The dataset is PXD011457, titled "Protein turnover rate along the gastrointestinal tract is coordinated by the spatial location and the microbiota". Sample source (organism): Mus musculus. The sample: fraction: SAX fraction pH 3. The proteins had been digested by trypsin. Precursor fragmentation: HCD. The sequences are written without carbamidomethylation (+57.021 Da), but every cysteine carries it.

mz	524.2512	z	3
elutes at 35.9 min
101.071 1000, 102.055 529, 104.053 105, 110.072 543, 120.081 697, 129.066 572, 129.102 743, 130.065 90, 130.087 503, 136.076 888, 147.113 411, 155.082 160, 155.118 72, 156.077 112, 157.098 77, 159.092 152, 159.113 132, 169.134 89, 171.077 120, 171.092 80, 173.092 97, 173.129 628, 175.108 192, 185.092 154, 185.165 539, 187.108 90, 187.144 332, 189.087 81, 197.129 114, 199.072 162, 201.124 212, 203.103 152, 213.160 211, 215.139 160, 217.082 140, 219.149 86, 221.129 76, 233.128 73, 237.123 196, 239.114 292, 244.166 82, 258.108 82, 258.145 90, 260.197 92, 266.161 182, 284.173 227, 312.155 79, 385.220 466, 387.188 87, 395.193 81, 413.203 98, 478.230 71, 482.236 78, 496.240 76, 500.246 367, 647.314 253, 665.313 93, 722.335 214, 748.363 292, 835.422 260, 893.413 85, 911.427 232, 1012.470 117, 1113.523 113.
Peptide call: GAESITTYTFN(+0.98)THK (confidence 99%)
Modified residues: deamidation on N11
Elemental formula: C69H103N17O25
Theoretical neutral mass: 1569.7311 Da
Precursor error: +0.4 ppm
Explained intensity: 74%
Bonds covered: 11 of 13
Species: Mus musculus
Precursor neutral mass: 1569.732 Da
Assignments: 101.07 a2; 102.06 immonium E; 110.07 immonium H; 120.08 immonium F; 129.07 b2; 129.10 y1-H2O; 130.09 y1-NH3; 136.08 immonium Y; 147.11 y1; 173.13 SI-CO internal; 175.11 TT-CO internal; 185.09 TT-H2O internal; 187.14 IT-CO internal; 189.09 ES-CO internal; 197.13 IT-H2O internal; 199.07 ES-H2O internal; 201.12 SI internal; 203.10 TT internal; 215.14 IT internal; 217.08 ES internal; 239.11 TH internal; 258.11 b3; 266.16 y2-H2O; 284.17 y2; 385.22 y3; 482.24 y4-H2O; 500.25 y4; 647.31 y5; 748.36 y6; 893.41 y7-H2O; 911.43 y7; 1012.47 y8; 1113.52 y9